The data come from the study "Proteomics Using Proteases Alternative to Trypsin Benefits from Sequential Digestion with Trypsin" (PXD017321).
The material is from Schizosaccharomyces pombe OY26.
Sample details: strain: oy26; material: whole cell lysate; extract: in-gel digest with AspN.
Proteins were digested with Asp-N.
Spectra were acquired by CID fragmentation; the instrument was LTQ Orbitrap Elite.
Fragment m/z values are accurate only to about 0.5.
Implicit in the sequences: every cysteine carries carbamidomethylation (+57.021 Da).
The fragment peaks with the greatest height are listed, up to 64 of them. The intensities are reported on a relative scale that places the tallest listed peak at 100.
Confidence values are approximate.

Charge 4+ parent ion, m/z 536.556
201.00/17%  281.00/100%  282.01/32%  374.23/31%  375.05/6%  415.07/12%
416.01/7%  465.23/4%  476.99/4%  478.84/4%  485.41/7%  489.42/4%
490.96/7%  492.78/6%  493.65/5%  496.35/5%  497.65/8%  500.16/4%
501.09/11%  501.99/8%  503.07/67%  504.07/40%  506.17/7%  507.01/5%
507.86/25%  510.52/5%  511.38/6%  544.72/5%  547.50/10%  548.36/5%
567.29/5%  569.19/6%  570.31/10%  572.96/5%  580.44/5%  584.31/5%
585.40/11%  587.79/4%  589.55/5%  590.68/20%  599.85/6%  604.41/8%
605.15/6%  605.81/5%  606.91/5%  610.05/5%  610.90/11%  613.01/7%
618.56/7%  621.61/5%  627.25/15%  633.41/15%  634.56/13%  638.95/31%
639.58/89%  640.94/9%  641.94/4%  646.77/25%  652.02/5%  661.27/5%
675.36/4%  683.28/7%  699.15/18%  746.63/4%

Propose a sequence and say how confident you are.
DIFKYLRAIFEARGKKST (99%)

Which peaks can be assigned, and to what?
201.00	a(2)
374.23	y(7)^2 or b(9)^3
547.50	y(14)^3
646.77	b(16)^3
699.15	b(11)^2

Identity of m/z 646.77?
At m/z 646.77: b(16)^3, corresponding to the first 16 residues (DIFKYLRAIFEARGKK), charge 3+.

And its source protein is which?
Eukaryotic translation initiation factor 3 subunit C (nip1, O14164), residues 332 to 349.

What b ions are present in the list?
b11 and b16.

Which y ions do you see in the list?
y14.